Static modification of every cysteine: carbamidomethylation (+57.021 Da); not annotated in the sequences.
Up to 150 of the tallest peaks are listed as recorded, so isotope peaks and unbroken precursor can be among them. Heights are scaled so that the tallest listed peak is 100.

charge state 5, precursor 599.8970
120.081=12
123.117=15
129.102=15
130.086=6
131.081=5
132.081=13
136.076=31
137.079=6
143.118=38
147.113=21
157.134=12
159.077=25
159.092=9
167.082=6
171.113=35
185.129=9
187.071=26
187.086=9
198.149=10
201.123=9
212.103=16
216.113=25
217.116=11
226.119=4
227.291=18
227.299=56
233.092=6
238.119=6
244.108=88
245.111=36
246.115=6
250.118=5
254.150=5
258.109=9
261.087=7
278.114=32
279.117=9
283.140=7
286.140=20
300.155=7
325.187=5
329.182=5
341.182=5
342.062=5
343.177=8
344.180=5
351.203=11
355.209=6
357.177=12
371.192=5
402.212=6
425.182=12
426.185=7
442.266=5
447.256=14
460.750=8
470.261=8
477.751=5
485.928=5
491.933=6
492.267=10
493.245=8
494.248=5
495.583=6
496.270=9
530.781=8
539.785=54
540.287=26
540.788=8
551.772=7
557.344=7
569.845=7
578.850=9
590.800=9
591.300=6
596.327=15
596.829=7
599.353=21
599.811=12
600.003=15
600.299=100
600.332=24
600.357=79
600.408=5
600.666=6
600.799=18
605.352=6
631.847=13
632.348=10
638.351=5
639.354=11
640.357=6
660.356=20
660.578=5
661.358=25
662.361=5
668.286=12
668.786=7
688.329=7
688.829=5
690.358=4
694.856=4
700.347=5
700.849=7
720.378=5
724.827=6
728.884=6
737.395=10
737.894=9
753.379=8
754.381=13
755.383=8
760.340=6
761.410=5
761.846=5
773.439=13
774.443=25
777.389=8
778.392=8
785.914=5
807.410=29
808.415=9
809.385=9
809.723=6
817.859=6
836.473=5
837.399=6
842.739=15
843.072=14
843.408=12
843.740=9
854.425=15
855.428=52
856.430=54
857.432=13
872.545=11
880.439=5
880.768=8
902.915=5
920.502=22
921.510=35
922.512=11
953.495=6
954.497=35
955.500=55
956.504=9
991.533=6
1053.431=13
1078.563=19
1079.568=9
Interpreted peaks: 147.113 y1, 355.209 y3, 492.267 y4, 605.352 y5, 720.378 y6, 807.410 y7, 920.502 y8, 460.750 y8++, 991.533 y9, 496.270 y9++, 1078.563 y10, 539.785 y10++, 596.327 y11++, 631.847 y12++, 737.395 y14++, 491.933 y14+++, 842.739 y24+++, 880.439 y25+++, 171.113 b2, 286.140 b3, 357.177 b4, 470.261 b5, 688.329 b14++, 761.846 b15++, 902.915 b18++, 129.102 y1-H2O, 130.086 y1-NH3, 530.781 y10-H2O++, 728.884 y14-NH3++, 143.118 a2, 329.182 a4, 442.266 a5, 258.109 int. ADA, 283.140 int. PNA, 300.155 int. DAL, 371.192 int. ADAL, 540.287 y10++ iso1, 540.788 y10++ iso2, 596.829 y11++ iso1, 632.348 y12++ iso1, 688.829 b14++ iso1, 737.894 y14++ iso1, 808.415 y7 iso1, 843.072 y24+++ iso1, 843.408 y24+++ iso2, 843.740 y24+++ iso3, 880.768 y25+++ iso1, 1079.568 y10 iso1
Sequences that fit:
1) VADALTN(-nh3)AVAHVDDM(ox)PNALSALSDLHAHK: tentative
2) VADALTNAVAHVDDM(ox)PN(-nh3)ALSALSDLHAHK: speculative
The doubt is over which residue is modified.
Measured neutral mass: 2994.449 Da

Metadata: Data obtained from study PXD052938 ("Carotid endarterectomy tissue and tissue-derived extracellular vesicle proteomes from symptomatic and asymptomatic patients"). The sample originates from Homo sapiens. The enzyme used for digestion was trypsin. Fragmentation: HCD; instrument: Orbitrap Exploris 480.